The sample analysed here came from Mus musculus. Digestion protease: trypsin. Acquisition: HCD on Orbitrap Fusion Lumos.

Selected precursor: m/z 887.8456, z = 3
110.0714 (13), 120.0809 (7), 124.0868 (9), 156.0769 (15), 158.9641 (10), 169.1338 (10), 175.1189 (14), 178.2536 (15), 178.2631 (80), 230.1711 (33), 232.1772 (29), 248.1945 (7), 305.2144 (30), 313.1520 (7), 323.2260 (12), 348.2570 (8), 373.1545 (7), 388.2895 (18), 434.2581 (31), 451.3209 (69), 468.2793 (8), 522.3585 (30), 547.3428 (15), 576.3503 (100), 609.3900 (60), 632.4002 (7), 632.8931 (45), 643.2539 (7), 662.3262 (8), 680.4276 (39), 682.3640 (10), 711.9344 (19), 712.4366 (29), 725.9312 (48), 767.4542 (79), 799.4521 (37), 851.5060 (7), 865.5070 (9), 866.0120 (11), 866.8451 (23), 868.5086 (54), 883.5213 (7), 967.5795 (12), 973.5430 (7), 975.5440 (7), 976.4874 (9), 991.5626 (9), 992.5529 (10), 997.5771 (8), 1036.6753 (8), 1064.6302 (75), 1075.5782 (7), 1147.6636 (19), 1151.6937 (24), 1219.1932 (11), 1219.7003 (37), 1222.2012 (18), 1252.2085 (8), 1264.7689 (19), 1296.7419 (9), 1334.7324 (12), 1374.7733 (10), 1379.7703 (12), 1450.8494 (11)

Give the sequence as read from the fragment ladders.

The 3+ precursor at m/z 887.8456 corresponds to a neutral mass of 2660.515 Da.

y ladder, read from the C-terminal end, beginning with water plus a proton (19.018):
y1 451.3209: +432.3031 = K(+304.21)
y2 522.3585: +71.0376 = A
y3 609.3900: +87.0315 = S
y4 680.4276: +71.0376 = A
y5 767.4542: +87.0266 = S
y6 868.5086: +101.0544 = T
y7 967.5795: +99.0709 = V
y8 1064.6302: +97.0507 = P
Beyond the last y ion, up to the whole peptide (MH+): 1596.89 = a gap that this step does not resolve

b ladder from the N-terminus, baseline proton = 1.007:
b1 434.2581: +433.2508 = E with the terminal +304.21
b2 547.3428: +113.0847 = L/I
b4 1036.6753: +489.3325 = possibly G + K(+304.21)
b5 1151.6937: +115.0184 = D
b6 1264.7689: +113.0752 = L/I
b7 1450.8494: +186.0805 = W

Between the cleavages of b 1450.8494 and y 1064.6302, by the precursor mass: 147.05 = M(+15.99)

What the steps support is (tmtpro)-EL[489.3325]DLWM(ox)PVTSASAK(tmtpro); they leave the rest open. L stands for leucine or isoleucine, which have the same mass.

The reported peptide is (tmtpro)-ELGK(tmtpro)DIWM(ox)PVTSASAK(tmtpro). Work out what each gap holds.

489.3325 Da is GK(tmtpro), whose residues add up to 489.324.
Its calculated mass is 2660.503 Da, and the precursor gives 2660.515.

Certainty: 0.99
Fragment matches:
305.2144  tag ion
434.2581  b1
451.3209  y1
522.3585  y2
547.3428  b2
576.3503  b5 2+
609.3900  y3
632.8931  b6 2+
680.4276  y4
725.9312  b7 2+
767.4542  y5
799.4521  b8 2+
868.5086  y6
967.5795  y7
1036.6753  b4
1064.6302  y8
1147.6636  y9-CH4SO
1151.6937  b5
1264.7689  b6
1450.8494  b7